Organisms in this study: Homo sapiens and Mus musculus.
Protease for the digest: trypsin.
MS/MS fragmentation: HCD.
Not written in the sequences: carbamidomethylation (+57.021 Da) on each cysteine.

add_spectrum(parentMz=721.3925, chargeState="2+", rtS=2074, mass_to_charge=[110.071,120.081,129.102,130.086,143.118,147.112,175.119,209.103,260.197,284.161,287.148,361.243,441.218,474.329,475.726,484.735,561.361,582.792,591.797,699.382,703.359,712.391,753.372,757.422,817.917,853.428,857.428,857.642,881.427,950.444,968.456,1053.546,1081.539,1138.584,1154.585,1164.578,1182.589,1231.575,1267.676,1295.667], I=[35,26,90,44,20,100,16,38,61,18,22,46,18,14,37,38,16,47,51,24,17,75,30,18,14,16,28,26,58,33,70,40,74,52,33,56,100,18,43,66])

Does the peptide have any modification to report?
No modification to report.

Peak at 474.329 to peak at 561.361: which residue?
Measured gap 87.032 versus residue mass 87.032: a match to serine (S).

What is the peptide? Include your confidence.
FRYGGTAQSLTLK, probability 99%

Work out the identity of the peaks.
[(147.112, "y1"), (260.197, "y2"), (361.243, "y3"), (474.329, "y4"), (561.361, "y5"), (753.372, "b7"), (881.427, "b8"), (441.218, "b8²⁺"), (968.456, "b9"), (484.735, "b9²⁺"), (1081.539, "b10"), (1182.589, "b11"), (591.797, "b11²⁺"), (1295.667, "b12"), (129.102, "y1-H2O"), (130.086, "y1-NH3"), (287.148, "b2-NH3"), (950.444, "b9-H2O"), (475.726, "b9-H2O²⁺"), (1164.578, "b11-H2O"), (582.792, "b11-H2O²⁺"), (853.428, "a8"), (1053.546, "a10"), (1267.676, "a12"), (712.391, "precursor-H2O²⁺"), (120.081, "imm. F")]

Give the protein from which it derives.
AP-2 complex subunit alpha-1 (Ap2a1, P17426, Mus musculus), residues 844 to 856.